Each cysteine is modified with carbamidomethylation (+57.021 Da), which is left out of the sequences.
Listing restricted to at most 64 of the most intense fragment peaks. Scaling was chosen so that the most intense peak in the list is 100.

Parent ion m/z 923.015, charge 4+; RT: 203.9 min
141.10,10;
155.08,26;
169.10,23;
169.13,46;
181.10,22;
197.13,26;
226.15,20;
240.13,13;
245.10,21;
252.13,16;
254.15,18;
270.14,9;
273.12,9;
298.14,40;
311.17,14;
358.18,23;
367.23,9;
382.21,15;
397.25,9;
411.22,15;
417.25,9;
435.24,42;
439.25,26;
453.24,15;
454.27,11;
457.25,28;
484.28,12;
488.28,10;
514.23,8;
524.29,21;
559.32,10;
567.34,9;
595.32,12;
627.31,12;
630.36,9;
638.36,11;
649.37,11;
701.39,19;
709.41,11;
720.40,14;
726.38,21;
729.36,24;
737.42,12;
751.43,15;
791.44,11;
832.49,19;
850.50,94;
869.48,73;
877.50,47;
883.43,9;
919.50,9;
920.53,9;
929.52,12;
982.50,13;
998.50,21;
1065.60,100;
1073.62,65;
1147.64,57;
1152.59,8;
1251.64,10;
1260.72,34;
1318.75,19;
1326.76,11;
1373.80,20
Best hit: LGPVSPSLVPAEILPTAPM[Oxidation]LVTGNPGVPVPAAAAAAAQK [90%]
Formula: C167H278N42O49S; Calculated mass: 3688.0274 Da; Bonds covered: 15 of 38; Protein match: Muscleblind-like protein 1 (MBNL1, Q9NR56); Position in protein: 137-175
Fragment annotation: y12 1065.60, b9 850.50, y10 869.48, b12 1147.64, internal PV-CO 169.13, y10++ 435.24, internal PAE 298.14, b13 1260.72, internal PM[Oxidation]LV 457.25, internal PV 197.13, internal GP 155.08, internal PA 169.10, internal PM[Oxidation]L 358.18, internal PM[Oxidation] 245.10, b14 1373.80, y15 1318.75, y8 701.39, b9-H2O 832.49, internal GPV 254.15, internal PTA-H2O 252.13, b8 751.43, internal PAEI 411.22, internal PAAAAA 453.24, internal PAAAA 382.21, internal PAAA 311.17, internal PAA 240.13, internal PTAPM[Oxidation]L 627.31, b5 454.27, y5 488.28, y6 559.32, internal PA-CO 141.10, y4 417.25, y7 630.36, internal TGN 273.12, internal PTA 270.14, b4 367.23, internal PTAPM[Oxidation] 514.23

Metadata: The sample material stems from Homo sapiens. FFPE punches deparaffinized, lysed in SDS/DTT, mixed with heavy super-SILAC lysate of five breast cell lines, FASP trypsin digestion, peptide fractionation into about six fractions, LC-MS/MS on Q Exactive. Conditions of this sample: material: breast tumour tissue (FFPE) spiked with super-SILAC mix. The fragments were produced by HCD.